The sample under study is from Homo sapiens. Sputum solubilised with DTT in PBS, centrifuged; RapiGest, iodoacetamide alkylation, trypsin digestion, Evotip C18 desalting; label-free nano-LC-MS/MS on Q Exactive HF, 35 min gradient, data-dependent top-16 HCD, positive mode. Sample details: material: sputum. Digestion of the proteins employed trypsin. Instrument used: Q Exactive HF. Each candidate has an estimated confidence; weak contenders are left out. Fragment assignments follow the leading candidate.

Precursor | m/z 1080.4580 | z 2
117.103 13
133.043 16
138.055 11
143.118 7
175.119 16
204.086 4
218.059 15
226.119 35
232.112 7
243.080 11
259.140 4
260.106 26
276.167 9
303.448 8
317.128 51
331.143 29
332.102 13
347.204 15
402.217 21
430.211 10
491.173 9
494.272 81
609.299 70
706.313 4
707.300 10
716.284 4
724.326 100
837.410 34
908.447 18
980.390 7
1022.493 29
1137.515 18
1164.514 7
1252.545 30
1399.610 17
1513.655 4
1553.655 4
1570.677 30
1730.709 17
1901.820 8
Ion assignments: {"y1": 175.119, "y2": 276.167, "y3": 347.204, "y4": 494.272, "y5": 609.299, "y6": 724.326, "y7": 837.410, "y8": 908.447, "y9": 1022.493, "y10": 1137.515, "y11": 1252.545, "y12": 1399.610, "y13": 1513.655, "y14": 1570.677, "y15": 1730.709, "b2": 260.106, "b3": 317.128, "b4": 430.211, "y2-NH3": 259.140, "y6-H2O": 706.313, "y6-NH3": 707.300, "y14-NH3": 1553.655, "a2": 232.112, "a4": 402.217, "internal-C[+57.0215]G": 218.059, "internal-C[+57.0215]GL": 331.143, "internal-C[+57.0215]GN": 332.102, "internal-C[+57.0215]GLC[+57.0215]": 491.173, "C(cam) immonium": 133.043}
Proposed peptide: VC[+57.0215]GLC[+57.0215]GNFDDNAIN[+0.9840]DFATR (prob. 0.99)
Mods: carbamidomethylation on C2, carbamidomethylation on C5 and deamidation on N14
Chemical formula: C89H134N26O33S2
Calculated mass: 2158.9048 Da
Precursor mass error: -1.6 ppm
Matched intensity: 86%
Bonds covered: 17 of 18
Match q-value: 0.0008
Protein's organism: Homo sapiens
Order taken from the database: V1-C2